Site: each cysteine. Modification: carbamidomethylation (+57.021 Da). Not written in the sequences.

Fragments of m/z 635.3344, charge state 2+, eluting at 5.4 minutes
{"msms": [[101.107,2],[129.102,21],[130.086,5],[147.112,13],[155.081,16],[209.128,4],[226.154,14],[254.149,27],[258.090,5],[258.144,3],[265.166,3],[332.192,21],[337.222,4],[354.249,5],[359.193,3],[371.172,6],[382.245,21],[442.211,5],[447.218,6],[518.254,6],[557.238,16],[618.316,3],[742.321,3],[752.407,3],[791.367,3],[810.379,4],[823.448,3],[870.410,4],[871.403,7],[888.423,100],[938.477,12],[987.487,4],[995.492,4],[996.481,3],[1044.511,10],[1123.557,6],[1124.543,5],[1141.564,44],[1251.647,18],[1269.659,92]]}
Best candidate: KPGVPCLADGQK
Probability correct: 99%
Next best: none found
Elemental formula: C54H92N16O17S | Mass error: -0.4 ppm | Explained intensity: 93% | Order not shown by the fragments: C6-L7
Annotation: 147.112 y1+, 332.192 y3+, 447.218 y4+, 518.254 y5+, 791.367 y7+, 888.423 y8+, 987.487 y9+, 1044.511 y10+, 1141.564 y11+, 226.154 b2+, 382.245 b4+, 752.407 b7+, 823.448 b8+, 938.477 b9+, 995.492 b10+, 1123.557 b11+, 129.102 y1-H2O+, 130.086 y1-NH3+, 258.144 y2-NH3+, 870.410 y8-H2O+, 871.403 y8-NH3+, 1124.543 y11-NH3+, 209.128 b2-NH3+, 265.166 b3-H2O+, 101.107 a1+, 354.249 a4+, 1269.659 prec+, 155.081 int PG, 254.149 int PGV, 258.090 int PC, 371.172 int PCL, 442.211 int PCLA, 557.238 int PCLAD

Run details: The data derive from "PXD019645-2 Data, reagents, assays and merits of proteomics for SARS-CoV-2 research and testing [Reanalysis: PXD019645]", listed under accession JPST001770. Digestion: trypsin. MS instrument: Orbitrap Fusion Lumos.